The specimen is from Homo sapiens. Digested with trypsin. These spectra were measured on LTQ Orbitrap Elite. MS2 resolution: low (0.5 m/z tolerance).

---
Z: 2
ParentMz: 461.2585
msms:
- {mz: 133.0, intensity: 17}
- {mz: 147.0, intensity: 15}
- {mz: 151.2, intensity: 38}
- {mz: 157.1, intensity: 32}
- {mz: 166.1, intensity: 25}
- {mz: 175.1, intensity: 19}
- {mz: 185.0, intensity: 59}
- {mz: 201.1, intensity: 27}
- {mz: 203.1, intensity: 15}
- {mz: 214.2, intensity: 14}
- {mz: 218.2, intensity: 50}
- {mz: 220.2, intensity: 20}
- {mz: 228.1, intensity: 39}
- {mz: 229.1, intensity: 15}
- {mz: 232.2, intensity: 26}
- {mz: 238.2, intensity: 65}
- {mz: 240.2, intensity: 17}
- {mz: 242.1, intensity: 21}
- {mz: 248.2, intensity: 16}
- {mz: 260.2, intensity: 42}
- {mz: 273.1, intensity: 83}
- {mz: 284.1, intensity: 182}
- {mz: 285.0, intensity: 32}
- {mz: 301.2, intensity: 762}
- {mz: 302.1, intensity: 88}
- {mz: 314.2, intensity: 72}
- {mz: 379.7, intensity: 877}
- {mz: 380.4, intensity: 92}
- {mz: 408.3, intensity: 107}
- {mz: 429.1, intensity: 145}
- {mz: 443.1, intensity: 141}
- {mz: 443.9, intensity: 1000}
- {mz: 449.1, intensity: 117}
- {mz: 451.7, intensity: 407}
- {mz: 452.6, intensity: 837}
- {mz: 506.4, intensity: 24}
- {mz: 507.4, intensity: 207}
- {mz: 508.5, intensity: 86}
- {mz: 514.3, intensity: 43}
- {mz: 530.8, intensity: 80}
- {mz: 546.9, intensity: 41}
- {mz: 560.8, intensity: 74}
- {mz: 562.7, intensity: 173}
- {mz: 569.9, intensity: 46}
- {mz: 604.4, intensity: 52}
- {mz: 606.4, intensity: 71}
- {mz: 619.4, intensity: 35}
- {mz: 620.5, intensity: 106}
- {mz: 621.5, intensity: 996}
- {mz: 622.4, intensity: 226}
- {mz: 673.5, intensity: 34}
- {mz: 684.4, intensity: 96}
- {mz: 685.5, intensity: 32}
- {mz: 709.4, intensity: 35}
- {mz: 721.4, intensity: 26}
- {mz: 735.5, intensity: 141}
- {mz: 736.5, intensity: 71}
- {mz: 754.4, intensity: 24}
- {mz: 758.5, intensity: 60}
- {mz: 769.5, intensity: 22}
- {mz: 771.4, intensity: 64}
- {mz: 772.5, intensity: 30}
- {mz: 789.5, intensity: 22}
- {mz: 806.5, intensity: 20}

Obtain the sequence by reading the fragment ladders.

The precursor ion at m/z 461.2585 carries charge 2+, so its neutral mass is 920.502 Da.

y series, C-terminal end first, starting from the mass of water plus a proton (19.018):
y 151.2: +132.2 = a gap, not read here
y 238.2: +87.0 = S
y 408.3: +170.1 = tentatively A + V, or G + L/I, order unknown
y 507.4: +99.1 = V
y 621.5: +114.1 = N
y 758.5: +137.0 = H
Gap between the last y ion and the whole peptide (MH+): 163.0 = Y

b series from the N-terminal end, starting value H+ (1.007):
b2 301.2: +300.2 = tentatively H + Y, or N + W, order unknown
b4 514.3: +213.1 = tentatively G + R, or N + V, order unknown
b6 684.4: +170.1 = tentatively A + V, or G + L/I, order unknown
b7 771.4: +87.0 = S
Taking water and the last b ion from MH+ leaves 132.1 = a gap, not read here

Reading, N- to C-terminus: YHNV(170.1 Da)S(132.2 Da) (unresolved stretches are given as masses).

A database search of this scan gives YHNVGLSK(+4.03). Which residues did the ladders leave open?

GL accounts for the 170.1 gap (calc. 170.106).
K(+4.03) accounts for the 132.2 gap (calc. 132.120).
Its calculated mass is 920.502 Da, and the precursor gives 920.502.

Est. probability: 99%
Annotation: 621.5 y6, 379.7 y7²⁺, 452.6 p-H2O²⁺, 301.2 b2, 622.4 y6 13C, 507.4 y5, 284.1 b2-NH3, 408.3 y4, 684.4 b6, 508.5 y5 13C, 273.1 a2, 238.2 y2, 771.4 b7, 758.5 y7, 604.4 y6-NH3, 514.3 b4, 151.2 y1, 685.5 b6 13C, 772.5 b7 13C, 754.4 b7-NH3, 220.2 y2-H2O